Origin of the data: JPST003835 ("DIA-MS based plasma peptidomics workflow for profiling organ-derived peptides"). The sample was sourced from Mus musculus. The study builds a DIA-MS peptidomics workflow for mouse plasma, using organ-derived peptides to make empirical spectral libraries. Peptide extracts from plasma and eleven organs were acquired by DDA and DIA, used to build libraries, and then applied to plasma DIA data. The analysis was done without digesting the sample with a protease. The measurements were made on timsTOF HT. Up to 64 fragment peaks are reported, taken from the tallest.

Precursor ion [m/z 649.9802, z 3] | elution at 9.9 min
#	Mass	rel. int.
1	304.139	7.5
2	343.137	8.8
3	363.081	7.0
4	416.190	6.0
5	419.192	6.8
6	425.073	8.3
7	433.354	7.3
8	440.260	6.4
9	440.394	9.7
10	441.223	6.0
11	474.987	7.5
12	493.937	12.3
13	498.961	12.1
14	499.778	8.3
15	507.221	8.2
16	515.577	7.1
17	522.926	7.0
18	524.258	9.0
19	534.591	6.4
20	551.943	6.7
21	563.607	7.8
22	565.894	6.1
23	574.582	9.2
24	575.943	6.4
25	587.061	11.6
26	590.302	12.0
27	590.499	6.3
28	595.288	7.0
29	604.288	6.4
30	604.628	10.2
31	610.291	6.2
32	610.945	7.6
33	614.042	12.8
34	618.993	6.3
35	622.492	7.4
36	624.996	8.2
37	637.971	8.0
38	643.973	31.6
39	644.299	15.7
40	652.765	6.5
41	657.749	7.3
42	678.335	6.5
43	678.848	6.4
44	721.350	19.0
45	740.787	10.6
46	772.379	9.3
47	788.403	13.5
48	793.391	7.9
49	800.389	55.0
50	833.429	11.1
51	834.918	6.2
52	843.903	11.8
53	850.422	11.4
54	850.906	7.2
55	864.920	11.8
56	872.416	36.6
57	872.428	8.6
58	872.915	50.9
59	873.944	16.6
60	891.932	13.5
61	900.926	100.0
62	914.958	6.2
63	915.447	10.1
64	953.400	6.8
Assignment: FGGSGTSSRPSSNRSYVTT (probable)
Modified residues: none
Elemental formula: C80H126N26O31
Error: +5.4 ppm
Share of listed intensity explained: 42%
Organism: Mus musculus
Measured neutral mass: 1946.919 Da
Peak annotations: y18++ at 900.926, y15++ at 800.389, y17++ iso1 at 872.915, y17++ at 872.416, parent-H2O+++ at 643.973, y13++ at 721.350, parent-NH3+++ at 644.299, y16++ at 843.903, b6+ at 507.221, b9++ at 419.192